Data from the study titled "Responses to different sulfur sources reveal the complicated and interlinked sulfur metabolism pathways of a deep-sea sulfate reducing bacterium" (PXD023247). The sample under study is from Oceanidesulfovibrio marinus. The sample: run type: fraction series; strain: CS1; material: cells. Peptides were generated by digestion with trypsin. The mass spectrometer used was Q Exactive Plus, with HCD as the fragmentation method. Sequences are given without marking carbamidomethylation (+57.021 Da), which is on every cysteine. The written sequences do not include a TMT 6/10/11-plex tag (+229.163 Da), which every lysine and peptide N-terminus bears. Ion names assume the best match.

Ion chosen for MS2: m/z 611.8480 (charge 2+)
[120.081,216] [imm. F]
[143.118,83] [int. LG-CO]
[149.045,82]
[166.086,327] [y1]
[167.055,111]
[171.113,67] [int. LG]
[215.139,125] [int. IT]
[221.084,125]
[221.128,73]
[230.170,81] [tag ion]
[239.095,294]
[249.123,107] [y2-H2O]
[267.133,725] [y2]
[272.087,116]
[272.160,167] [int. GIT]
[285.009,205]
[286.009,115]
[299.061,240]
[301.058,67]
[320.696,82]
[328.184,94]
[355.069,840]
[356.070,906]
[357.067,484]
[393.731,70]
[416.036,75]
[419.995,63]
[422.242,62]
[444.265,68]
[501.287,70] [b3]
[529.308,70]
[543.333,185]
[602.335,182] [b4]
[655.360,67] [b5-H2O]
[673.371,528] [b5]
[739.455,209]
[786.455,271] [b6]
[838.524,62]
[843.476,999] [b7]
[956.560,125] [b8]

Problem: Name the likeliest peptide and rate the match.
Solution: AEATALGITF
Posterior probability: 0.99

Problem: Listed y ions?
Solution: y1 and y2.

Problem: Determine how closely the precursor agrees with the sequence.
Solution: With a calculated m/z of 611.8477, the error comes to +0.5 ppm.

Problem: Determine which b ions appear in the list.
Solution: b3, b4, b5, b6, b7 and b8.

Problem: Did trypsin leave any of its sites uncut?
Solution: No missed sites.